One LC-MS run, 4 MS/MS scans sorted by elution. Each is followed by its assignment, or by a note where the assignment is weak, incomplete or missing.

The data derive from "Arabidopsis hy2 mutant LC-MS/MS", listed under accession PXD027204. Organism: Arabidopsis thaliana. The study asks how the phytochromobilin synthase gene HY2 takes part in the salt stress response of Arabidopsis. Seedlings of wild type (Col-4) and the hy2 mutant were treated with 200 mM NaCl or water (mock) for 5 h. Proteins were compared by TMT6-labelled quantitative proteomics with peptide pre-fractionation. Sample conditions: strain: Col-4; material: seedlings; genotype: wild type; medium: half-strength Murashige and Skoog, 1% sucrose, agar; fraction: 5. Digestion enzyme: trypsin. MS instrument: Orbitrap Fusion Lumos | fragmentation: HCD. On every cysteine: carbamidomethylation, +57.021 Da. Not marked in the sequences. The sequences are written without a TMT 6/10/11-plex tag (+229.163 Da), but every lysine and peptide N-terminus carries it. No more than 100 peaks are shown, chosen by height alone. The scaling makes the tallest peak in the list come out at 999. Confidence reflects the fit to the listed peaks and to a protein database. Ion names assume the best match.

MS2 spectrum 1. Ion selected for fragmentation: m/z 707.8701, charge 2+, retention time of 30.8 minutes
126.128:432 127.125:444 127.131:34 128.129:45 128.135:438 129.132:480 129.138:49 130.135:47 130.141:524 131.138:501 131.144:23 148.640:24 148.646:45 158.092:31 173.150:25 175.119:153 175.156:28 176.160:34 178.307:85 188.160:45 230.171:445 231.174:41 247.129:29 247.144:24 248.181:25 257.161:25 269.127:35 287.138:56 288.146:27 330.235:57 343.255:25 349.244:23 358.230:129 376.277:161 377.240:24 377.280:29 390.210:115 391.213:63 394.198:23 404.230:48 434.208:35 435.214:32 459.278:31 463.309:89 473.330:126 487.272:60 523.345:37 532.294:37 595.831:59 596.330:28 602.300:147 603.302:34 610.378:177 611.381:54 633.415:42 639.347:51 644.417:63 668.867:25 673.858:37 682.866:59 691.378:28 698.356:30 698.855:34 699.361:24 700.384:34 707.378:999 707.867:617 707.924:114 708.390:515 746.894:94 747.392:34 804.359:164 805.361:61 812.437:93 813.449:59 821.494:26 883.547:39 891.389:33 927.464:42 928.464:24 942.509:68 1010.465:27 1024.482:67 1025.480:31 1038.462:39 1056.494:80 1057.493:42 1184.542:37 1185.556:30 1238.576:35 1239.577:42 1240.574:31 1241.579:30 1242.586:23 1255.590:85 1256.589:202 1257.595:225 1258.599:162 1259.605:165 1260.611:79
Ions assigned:
mz,ion
376.277,y1
523.345,y2
610.378,y3
812.437,y5
927.464,y6
358.230,b1
487.272,b2
602.300,b3
804.359,b5
891.389,b6
1038.462,b7
330.235,a1
459.278,a2
1010.465,a7
698.356,precursor-H2O²⁺
698.855,precursor-NH3²⁺
230.171,tag ion
126.128,tag reporter
127.125,tag reporter
127.131,tag reporter
128.129,tag reporter
128.135,tag reporter
129.132,tag reporter
129.138,tag reporter
130.135,tag reporter
130.141,tag reporter
131.138,tag reporter
131.144,tag reporter
231.174,tag ion+i
377.280,y1+i
603.302,b3+i
611.381,y3+i
699.361,precursor-NH3²⁺+i
805.361,b5+i
928.464,y6+i
Sequence: QEDSDSFK with an M+1 precursor
Assignment confidence: high
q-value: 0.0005; Residues whose order the peaks leave open: S4-D5

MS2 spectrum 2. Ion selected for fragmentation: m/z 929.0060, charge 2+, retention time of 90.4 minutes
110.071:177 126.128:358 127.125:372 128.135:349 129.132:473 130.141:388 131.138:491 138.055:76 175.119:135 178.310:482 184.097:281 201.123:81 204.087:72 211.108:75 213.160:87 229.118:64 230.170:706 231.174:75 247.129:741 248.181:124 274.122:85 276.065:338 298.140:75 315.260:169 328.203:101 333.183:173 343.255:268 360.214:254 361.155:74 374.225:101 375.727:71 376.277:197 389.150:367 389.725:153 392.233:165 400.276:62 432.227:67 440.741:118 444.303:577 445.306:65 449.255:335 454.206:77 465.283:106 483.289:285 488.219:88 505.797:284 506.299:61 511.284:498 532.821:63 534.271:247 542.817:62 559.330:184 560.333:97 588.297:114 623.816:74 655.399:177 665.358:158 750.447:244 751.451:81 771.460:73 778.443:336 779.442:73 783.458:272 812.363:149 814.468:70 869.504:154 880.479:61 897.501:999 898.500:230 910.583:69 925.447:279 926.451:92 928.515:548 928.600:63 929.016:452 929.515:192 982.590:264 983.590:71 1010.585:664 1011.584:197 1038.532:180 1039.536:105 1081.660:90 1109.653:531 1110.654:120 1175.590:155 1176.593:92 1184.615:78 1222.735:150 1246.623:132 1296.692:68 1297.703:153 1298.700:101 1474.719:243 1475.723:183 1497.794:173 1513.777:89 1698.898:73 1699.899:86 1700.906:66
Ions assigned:
mz,ion
175.119,y1
1296.692,y12
343.255,b1
444.303,b2
559.330,b3
465.283,y4-NH3
315.260,a1
230.170,tag ion
126.128,tag reporter
127.125,tag reporter
128.135,tag reporter
129.132,tag reporter
130.141,tag reporter
131.138,tag reporter
231.174,tag ion+i
445.306,b2+i
560.333,b3+i
1297.703,y12+i
1298.700,y12+2i
Sequence: ITDLSGPESPFPPLR with an M+2 precursor
Assignment confidence: low

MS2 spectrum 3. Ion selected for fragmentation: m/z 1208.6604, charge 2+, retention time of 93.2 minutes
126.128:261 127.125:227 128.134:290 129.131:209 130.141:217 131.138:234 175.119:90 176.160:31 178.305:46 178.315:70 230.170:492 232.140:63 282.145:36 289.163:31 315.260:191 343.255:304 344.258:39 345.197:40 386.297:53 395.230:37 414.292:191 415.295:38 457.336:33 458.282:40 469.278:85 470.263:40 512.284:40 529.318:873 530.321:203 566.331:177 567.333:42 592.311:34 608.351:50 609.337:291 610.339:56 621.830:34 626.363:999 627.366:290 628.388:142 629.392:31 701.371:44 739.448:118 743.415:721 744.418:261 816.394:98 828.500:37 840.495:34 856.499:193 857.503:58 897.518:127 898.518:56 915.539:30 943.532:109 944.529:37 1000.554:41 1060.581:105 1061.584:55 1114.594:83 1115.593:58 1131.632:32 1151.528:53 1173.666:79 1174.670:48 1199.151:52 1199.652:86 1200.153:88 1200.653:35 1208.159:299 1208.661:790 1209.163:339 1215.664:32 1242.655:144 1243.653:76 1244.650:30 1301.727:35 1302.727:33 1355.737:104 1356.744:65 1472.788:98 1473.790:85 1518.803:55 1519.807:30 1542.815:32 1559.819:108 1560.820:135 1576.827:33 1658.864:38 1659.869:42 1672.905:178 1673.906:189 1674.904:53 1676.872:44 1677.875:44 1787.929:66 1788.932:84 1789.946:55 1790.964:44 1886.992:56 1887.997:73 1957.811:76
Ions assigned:
mz,ion
175.119,y1
232.140,y2
626.363,y6
739.448,y7
840.495,y8
897.518,y9
1060.581,y10
1173.666,y11
1301.727,y12
1472.788,y14
1559.819,y15
1672.905,y16
1787.929,y17
343.255,b1
414.292,b2
529.318,b3
628.388,b4
743.415,b5
856.499,b6
943.532,b7
1000.554,b8
1114.594,b9
1242.655,b10
1355.737,b11
1518.803,b12
1676.872,b14
512.284,y5-NH3
608.351,y6-H2O
609.337,y6-NH3
1658.864,b14-H2O
315.260,a1
386.297,a2
828.500,a6
915.539,a7
1199.151,precursor-H2O²⁺
1199.652,precursor-NH3²⁺
1208.159,precursor²⁺
282.145,int PPS
395.230,int IPPS
230.170,tag ion
126.128,tag reporter
127.125,tag reporter
128.134,tag reporter
129.131,tag reporter
130.141,tag reporter
131.138,tag reporter
344.258,b1+i
415.295,b2+i
530.321,b3+i
610.339,y6-NH3+i
627.366,y6+i
629.392,b4+i
744.418,b5+i
857.503,b6+i
898.518,y9+i
944.529,b7+i
1061.584,y10+i
1115.593,b9+i
1174.670,y11+i
1200.153,precursor-NH3²⁺+i
1200.653,precursor-NH3²⁺+2i
1208.661,precursor²⁺+i
1209.163,precursor²⁺+2i
1243.653,b10+i
1244.650,b10+2i
1302.727,y12+i
1356.744,b11+i
1473.790,y14+i
1519.807,b12+i
1560.820,y15+i
1659.869,b14-H2O+i
1673.906,y16+i
1674.904,y16+2i
1677.875,b14+i
1788.932,y17+i
1789.946,y17+2i
1790.964,y17+3i
Sequence: LADVDLSGNQLYGTIPPSLGR with an M+1 precursor
Assignment confidence: high
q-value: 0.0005; Residues whose order the peaks leave open: P16-L19

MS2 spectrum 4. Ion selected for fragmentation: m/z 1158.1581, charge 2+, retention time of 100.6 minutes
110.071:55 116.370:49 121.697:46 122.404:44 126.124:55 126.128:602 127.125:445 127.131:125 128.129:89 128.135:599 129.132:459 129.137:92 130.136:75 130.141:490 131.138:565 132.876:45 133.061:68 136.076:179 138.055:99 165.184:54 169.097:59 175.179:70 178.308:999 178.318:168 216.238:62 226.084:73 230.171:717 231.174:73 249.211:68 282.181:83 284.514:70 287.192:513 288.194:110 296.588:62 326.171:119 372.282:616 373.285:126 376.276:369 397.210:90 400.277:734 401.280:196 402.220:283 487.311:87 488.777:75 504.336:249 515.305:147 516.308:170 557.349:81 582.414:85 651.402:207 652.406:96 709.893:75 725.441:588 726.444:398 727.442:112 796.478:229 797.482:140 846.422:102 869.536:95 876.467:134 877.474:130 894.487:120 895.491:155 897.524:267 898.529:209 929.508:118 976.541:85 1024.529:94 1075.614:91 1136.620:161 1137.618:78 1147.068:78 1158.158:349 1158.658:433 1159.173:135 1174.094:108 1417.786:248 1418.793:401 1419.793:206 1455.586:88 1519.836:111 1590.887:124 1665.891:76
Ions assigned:
mz,ion
376.276,y1
504.336,y2
651.402,y3
894.487,y5
1136.620,y7
1417.786,y10
287.192,b1
400.277,b2
725.441,b5
796.478,b6
897.524,b7
487.311,y2-NH3
372.282,a2
869.536,a7
169.097,int PA
282.181,int PAL
326.171,int PLD
397.210,int PLDA
230.171,tag ion
126.124,tag reporter
126.128,tag reporter
127.125,tag reporter
127.131,tag reporter
128.129,tag reporter
128.135,tag reporter
129.132,tag reporter
129.137,tag reporter
130.136,tag reporter
130.141,tag reporter
131.138,tag reporter
231.174,tag ion+i
288.194,b1+i
373.285,a2+i
401.280,b2+i
652.406,y3+i
726.444,b5+i
727.442,b5+2i
797.482,b6+i
895.491,y5+i
898.529,b7+i
1137.618,y7+i
1418.793,y10+i
1419.793,y10+2i
Sequence: GLPLDATPALLENEFQK with an M+1 precursor
Assignment confidence: high
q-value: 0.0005; Residues whose order the peaks leave open: P3-D5, P8-L10, L11-E12, N13-E14